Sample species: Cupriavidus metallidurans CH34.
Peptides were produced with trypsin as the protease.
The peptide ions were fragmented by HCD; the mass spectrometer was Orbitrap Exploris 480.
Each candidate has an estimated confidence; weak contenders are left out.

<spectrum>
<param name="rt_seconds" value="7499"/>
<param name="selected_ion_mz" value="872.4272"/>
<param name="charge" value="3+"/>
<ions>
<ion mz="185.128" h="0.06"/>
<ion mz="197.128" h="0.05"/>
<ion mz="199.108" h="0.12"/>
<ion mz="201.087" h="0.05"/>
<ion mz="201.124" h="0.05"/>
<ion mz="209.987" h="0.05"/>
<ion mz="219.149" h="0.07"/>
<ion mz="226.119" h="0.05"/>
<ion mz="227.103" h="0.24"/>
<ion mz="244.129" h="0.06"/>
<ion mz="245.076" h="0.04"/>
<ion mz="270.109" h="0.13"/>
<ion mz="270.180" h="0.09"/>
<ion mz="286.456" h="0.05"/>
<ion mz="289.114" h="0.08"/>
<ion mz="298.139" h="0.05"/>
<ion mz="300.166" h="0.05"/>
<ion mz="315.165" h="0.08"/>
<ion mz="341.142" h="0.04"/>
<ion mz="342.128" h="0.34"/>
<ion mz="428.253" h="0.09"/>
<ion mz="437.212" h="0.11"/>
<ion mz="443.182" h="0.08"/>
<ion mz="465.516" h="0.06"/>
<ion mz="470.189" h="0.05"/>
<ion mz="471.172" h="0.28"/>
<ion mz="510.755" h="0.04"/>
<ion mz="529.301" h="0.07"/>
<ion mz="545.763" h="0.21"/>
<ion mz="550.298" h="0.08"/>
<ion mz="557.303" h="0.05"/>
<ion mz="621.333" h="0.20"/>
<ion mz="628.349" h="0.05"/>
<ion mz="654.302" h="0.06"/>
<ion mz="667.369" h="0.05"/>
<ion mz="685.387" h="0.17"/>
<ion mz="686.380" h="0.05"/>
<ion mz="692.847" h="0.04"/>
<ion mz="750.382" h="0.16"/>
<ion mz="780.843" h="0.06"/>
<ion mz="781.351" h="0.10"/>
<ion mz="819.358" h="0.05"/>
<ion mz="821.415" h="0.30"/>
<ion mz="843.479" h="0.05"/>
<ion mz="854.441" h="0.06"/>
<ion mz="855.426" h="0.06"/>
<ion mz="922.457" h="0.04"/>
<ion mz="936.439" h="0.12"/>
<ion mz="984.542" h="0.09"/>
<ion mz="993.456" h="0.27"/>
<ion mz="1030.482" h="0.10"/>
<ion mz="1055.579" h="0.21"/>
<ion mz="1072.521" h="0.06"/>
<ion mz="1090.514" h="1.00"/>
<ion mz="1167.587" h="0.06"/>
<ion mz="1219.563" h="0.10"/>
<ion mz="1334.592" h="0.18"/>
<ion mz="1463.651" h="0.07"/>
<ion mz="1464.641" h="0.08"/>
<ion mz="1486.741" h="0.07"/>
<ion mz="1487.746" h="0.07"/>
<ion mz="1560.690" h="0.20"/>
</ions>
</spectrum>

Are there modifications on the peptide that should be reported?
No modification to report.

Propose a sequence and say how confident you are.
{"DKAITGVWLAPEDEPGDAEALFDR": "99%"}

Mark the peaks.
437.212	y(3)+
550.298	y(4)+
621.333	y(5)+
750.382	y(6)+
821.415	y(7)+
936.439	y(8)+
993.456	y(9)+
1090.514	y(10)+
545.763	y(10)++
1219.563	y(11)+
1334.592	y(12)+
1463.651	y(13)+
1560.690	y(14)+
780.843	y(14)++
244.129	b(2)+
315.165	b(3)+
428.253	b(4)+
529.301	b(5)+
685.387	b(7)+
984.542	b(9)+
1055.579	b(10)+
1072.521	y(10)-H2O+
226.119	b(2)-H2O+
227.103	b(2)-NH3+
298.139	b(3)-NH3+
667.369	b(7)-H2O+
854.441	b(8)-NH3+
185.128	internal AI
201.087	internal AE
245.076	internal ED
270.109	internal PGD
341.142	internal PGDA
342.128	internal PED
470.189	internal PGDAE
471.172	internal PEDE
781.351	y(14)++ isotope

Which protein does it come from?
DUF934 domain-containing protein (Rmet_2815, Q1LJI8), residues 67 to 90.